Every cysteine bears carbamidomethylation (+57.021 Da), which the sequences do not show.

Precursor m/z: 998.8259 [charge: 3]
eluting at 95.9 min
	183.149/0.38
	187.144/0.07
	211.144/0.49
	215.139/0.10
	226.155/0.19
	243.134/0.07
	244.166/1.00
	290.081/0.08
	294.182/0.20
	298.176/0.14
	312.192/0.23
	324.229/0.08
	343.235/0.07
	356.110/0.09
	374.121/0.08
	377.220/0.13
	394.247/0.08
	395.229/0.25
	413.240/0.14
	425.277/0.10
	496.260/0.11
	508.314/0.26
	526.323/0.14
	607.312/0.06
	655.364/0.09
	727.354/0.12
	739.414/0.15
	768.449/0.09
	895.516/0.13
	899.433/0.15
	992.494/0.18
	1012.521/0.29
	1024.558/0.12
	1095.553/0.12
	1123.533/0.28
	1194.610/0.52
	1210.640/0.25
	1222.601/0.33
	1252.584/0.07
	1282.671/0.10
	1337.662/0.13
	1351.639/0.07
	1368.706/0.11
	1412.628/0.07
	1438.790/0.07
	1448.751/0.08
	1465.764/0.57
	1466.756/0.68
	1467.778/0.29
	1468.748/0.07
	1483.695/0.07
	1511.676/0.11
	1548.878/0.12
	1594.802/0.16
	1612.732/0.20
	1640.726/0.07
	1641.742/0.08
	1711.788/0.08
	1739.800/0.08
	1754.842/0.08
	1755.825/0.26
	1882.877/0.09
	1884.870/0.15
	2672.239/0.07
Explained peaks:
* 183.149 = a2
* 187.144 = internal-LT-CO
* 211.144 = b2
* 215.139 = internal-LT
* 226.155 = y2-H2O
* 243.134 = internal-IE
* 244.166 = y2
* 290.081 = internal-EC
* 294.182 = internal-PLT-H2O
* 312.192 = internal-PLT
* 324.229 = b3
* 343.235 = y3
* 356.110 = internal-EED-H2O
* 374.121 = internal-EED
* 413.240 = internal-PLTT
* 425.277 = b4
* 496.260 = internal-PPAMV
* 508.314 = b5-H2O
* 526.323 = b5
* 655.364 = internal-PLTTIE
* 727.354 = internal-PSAWER
* 739.414 = y7
* 768.449 = b7
* 895.516 = y8
* 1012.521 = b9
* 1024.558 = y9
* 1210.640 = y10
* 1252.584 = b22-NH3++
* 1368.706 = y12
* 1448.751 = y13-NH3
* 1465.764 = y13
* 1466.756 = y13 isotope
* 1511.676 = b13-H2O
* 1594.802 = y14
* 1754.842 = y15
Suggested sequence: IPLTTIEEDVECEPSAWERPPAMVPK
ID confidence: confident, 99%
Molecular formula: C132H208N32O43S2
Calculated monoisotopic mass: 2993.4514 Da
Explained intensity: 62%
Bonds covered: 16 of 25
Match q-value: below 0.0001
Residues the ladder does not order: I1-P2, I6-E7, E8-D9, V10-E11, S15-A16, P20-M23, P25-K26

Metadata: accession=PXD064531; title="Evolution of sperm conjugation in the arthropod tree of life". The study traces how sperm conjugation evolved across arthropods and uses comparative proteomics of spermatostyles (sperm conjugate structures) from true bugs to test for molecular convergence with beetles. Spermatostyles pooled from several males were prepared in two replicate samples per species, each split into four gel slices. Experimental condition: organism: Cuerna striata; material: spermatostyles (pooled from several males); extract: SDS-PAGE gel slice, in-gel tryptic digest; fraction: gel slice 2. The peptides come from proteins digested with trypsin. Data were collected on Orbitrap Fusion Lumos.